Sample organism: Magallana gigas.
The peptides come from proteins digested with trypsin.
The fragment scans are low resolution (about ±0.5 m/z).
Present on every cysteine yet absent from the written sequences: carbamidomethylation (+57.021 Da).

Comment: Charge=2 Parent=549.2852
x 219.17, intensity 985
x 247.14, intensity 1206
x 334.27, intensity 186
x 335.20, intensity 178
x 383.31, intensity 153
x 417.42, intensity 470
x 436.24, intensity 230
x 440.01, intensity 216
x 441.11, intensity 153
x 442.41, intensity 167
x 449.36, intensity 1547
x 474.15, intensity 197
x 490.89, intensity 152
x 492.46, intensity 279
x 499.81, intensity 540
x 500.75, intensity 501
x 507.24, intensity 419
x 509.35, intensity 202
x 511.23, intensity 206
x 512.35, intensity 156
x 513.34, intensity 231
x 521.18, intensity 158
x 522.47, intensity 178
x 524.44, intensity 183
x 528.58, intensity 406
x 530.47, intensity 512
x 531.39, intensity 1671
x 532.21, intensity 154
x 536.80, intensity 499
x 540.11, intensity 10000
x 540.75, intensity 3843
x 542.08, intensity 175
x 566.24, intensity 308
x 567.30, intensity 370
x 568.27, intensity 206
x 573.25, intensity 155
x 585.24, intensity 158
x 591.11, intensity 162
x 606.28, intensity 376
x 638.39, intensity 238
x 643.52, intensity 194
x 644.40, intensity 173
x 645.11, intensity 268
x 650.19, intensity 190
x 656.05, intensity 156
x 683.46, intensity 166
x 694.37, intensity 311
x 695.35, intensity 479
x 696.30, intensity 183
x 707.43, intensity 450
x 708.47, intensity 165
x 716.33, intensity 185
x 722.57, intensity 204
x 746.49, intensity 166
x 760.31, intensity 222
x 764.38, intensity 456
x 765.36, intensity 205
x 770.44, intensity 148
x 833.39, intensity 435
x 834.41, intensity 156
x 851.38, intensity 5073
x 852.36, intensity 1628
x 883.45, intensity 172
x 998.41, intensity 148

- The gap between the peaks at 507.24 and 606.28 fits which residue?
  The spacing of 99.04 matches valine (V), whose residue mass is 99.07.

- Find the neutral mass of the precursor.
  The m/z less the proton mass (1.00728), all multiplied by 2, is 1096.556 Da.

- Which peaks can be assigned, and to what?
  436.24 y4 | 507.24 y5 | 606.28 y6 | 707.43 y7 | 764.38 y8 | 851.38 y9 | 499.81 y10^2 | 247.14 b2 | 833.39 y9-18 | 219.17 a2 | 540.11 prec-18^2 | 708.47 y7 M+1 | 765.36 y8 M+1 | 852.36 y9 M+1

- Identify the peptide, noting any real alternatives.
  VFSGTVATGMK (99%)

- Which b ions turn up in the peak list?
  b2.

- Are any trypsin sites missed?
  None were missed.

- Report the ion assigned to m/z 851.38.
  At m/z 851.38 the ion is y9, which denotes the last 9 residues (SGTVATGMK), charge 1+.